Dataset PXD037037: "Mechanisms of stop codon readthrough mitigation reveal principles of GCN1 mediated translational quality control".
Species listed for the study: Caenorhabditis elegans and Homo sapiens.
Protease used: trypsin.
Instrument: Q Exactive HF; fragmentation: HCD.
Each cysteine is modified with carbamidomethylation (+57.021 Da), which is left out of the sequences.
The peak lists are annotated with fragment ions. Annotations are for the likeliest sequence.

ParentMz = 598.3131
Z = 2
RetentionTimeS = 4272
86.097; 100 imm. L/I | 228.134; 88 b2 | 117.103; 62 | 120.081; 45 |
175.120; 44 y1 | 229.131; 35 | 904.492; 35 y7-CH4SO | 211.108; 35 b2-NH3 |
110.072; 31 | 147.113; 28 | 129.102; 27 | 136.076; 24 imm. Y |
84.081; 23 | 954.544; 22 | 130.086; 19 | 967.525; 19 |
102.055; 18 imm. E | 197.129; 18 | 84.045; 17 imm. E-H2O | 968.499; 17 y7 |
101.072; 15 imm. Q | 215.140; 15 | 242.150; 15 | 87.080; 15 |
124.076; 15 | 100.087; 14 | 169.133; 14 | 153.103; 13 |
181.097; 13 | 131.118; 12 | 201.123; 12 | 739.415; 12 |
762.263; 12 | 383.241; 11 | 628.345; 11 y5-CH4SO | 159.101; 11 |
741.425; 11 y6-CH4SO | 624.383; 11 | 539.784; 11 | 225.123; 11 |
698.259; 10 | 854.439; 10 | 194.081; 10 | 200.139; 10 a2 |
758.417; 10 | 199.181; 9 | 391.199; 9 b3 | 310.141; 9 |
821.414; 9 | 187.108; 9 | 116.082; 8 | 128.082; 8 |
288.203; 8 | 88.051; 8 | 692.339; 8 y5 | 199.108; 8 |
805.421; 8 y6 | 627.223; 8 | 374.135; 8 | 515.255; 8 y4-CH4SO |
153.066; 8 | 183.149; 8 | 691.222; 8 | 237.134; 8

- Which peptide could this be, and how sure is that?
  1) VQYLLEQM[+15.9949]R	98%

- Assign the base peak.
  m/z 86.097 is labelled imm. L/I, which refers to the immonium ion of leucine or isoleucine.

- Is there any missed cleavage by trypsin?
  None.

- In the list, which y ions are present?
  y1, y5, y6 and y7.